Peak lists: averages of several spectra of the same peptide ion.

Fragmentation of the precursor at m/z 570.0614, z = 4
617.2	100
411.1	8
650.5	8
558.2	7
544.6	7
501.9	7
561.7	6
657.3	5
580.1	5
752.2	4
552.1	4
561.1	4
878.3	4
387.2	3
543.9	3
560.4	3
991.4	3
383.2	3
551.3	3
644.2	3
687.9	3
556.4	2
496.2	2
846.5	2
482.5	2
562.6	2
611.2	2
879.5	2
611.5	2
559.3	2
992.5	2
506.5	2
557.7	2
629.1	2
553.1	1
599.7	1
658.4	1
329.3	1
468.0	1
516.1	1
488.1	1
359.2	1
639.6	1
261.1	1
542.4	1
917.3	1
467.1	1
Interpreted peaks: {"657.3": "y6", "580.1": "y10²⁺", "752.2": "y13²⁺", "617.2": "y16³⁺", "991.4": "b9", "411.1": "b4-H2O", "558.2": "b5-H2O", "551.3": "b10-H2O²⁺", "559.3": "b5-H2O+i", "658.4": "y6+i", "992.5": "b9+i"}
Best hit: ESLVFAQTDKPIYKPGQTVR
P(correct): 0.99
PTMs: none | Share of listed intensity explained: 60% | Order not shown by the fragments: E1-V4, F5-Q7, T8-D9, P11-K14, P15-R20

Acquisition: The biological source of the sample is Rattus norvegicus. Dissociation method: CID. Fragment m/z values are accurate only to about 0.5.